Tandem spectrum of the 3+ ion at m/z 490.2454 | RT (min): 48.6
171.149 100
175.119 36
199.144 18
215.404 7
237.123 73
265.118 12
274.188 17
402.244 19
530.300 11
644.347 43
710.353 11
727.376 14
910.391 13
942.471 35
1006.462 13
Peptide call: VVTYSQM[Oxidation]NQQVR
Reliability: 0.99
Modifications: oxidation on M7 | Chemical formula: C61H101N19O21S | Matched intensity: 89% | Cleavages seen: 7 of 11 | Precursor neutral mass: 1467.714 Da | Residues whose order the peaks leave open: T3-Y4, S5-M7
Identified fragments: 171.15 a2, 175.12 y1, 199.14 b2, 237.12 int(TY-CO), 265.12 int(TY), 274.19 y2, 402.24 y3, 530.30 y4, 644.35 y5, 942.47 y8-CH4SO, 1006.46 y8

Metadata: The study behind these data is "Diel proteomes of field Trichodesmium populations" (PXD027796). Hand-picked colonies rinsed in filtered seawater, collected on 0.2 µm filters and flash frozen; SDS protein extraction, tube-gel trypsin digestion; 4 h C18 nanoLC gradient on a Q Exactive HF, MS1 m/z 380-1280, data-dependent acquisition. Sample details: organism: Trichodesmium; material: colonies of mixed morphology; setting: open ocean surface, subtropical Atlantic; extract: SDS protein extract, tryptic digest. Proteolysis was carried out with trypsin. Measurements were performed with Q Exactive HF as the instrument.